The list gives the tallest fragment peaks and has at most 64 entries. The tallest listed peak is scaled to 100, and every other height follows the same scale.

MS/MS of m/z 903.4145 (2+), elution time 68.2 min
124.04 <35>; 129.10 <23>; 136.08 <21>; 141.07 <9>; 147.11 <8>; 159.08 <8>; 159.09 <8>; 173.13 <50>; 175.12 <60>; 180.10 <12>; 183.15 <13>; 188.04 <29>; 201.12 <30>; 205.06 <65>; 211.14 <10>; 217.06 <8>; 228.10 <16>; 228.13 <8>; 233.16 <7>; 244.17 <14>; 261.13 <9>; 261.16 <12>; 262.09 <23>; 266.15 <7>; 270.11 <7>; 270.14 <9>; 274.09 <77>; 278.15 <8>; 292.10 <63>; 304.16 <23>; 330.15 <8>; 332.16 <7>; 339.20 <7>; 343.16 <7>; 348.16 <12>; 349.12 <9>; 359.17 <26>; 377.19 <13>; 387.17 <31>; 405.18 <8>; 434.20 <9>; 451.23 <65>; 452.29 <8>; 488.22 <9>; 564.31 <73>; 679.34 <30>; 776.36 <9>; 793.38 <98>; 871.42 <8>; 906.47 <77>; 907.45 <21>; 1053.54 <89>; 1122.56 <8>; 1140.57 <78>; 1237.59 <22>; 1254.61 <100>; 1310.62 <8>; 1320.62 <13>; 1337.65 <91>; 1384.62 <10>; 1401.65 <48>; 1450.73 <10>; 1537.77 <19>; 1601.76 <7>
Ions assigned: b2-CH4SO (141.07), int. SI-CO (173.13), y1 (175.12), int. SI (201.12), b2 (205.06), b3-CH4SO (228.10), int. IN (228.13), int. FI-CO (233.16), int. IM[+15.9949] (261.13), int. FI (261.16), int. M[+15.9949]N (262.09), b3-H2O (274.09), b3 (292.10), y2 (304.16), int. M[+15.9949]SI-H2O (330.15), int. IND (343.16), int. M[+15.9949]SI (348.16), int. M[+15.9949]NS (349.12), a4 (377.19), b4-H2O (387.17), b4 (405.18), y3-NH3 (434.20), y3 (451.23), b5-CH4SO (488.22), y4 (564.31), y5 (679.34), y6-NH3 (776.36), y6 (793.38), p-CH4SO++ (871.42), y7 (906.47), y8 (1053.54), y9-H2O (1122.56), y9 (1140.57), y10-NH3 (1237.59), y10 (1254.61), y11-CH4SO (1337.65), y11-NH3 (1384.62), y11 (1401.65), y12-CH4SO (1450.73), y13-CH4SO (1537.77), y13 (1601.76)
ID: GM[+15.9949]SIM[+15.9949]NSFINDIFER
Reliability: 0.99
Modifications: oxidation on M2 and oxidation on M5; Formula: C77H120N20O26S2; Theoretical neutral mass: 1804.8124 Da; Precursor error: +1.1 ppm; Explained intensity: 82%; From protein: Histone H2B (PTTT1_LOCUS53514, A0A8J9X8R4); Location: 50-64; Species: Phaeodactylum tricornutum

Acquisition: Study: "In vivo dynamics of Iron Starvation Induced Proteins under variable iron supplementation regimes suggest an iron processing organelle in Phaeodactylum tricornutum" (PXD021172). Species of origin: Phaeodactylum tricornutum. Conditions of this sample: material: cells. Digestion enzyme: trypsin. Instrument = Q Exactive Plus.